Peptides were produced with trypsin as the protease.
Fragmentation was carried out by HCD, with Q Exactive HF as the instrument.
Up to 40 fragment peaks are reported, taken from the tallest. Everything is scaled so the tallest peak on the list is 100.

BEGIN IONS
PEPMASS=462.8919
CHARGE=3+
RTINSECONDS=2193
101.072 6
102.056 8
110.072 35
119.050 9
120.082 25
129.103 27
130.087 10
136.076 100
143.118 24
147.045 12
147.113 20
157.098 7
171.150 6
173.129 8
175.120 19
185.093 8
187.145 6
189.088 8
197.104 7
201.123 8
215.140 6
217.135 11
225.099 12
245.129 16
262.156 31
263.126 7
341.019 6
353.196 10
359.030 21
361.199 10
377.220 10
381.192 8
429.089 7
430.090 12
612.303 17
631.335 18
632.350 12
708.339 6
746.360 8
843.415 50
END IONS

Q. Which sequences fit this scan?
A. YGVSHPDAGAAWR (very strong)

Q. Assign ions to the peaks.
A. 110.072: immonium H, 129.103: internal-GV-CO, 136.076: immonium Y, 157.098: internal-GV, 175.120: y1, 197.104: internal-SH-CO, 225.099: internal-SH, 361.199: y2, 381.192: internal-GVSH, 612.303: y12++, 631.335: y6, 746.360: y7, 843.415: y8

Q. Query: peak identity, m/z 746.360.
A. m/z 746.360 is due to y7, that is, the last 7 residues (DAGAAWR), charge 1+.

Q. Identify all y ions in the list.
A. y1, y2, y6, y7, y8 and y12.